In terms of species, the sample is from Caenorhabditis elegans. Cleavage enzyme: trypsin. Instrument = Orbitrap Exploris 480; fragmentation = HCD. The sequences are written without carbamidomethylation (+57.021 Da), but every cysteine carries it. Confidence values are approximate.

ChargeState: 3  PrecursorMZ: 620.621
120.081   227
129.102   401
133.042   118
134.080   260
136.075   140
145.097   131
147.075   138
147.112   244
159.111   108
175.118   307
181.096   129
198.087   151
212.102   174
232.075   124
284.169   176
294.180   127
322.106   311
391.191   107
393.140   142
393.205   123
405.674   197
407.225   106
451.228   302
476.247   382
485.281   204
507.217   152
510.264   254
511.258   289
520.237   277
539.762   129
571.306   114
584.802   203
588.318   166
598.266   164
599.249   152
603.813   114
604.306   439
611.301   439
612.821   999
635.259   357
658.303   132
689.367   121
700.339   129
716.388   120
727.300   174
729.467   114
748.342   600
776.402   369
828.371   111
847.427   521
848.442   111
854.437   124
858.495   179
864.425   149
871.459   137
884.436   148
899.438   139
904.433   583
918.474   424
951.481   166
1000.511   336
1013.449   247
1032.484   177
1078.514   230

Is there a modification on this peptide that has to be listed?
Yes, modified as follows: oxidation on M5.

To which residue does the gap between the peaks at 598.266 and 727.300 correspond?
A residue mass of 129.043, that of glutamate (E), matches the observed gap of 129.034.

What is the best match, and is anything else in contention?
HAEIM[+15.9949]ETQGVIDESER
Reliability: 0.99
Runners-up: nothing close

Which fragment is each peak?
- y1, 175.118
- y3, 391.191
- y4, 520.237
- y5, 635.259
- y6, 748.342
- y7, 847.427
- y8, 904.433
- y9, 1032.484
- b4, 451.228
- b5, 598.266
- b6, 727.300
- b7, 828.371
- b9, 1013.449
- b9++, 507.217
- b7-H2O++, 405.674

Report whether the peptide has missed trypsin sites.
No.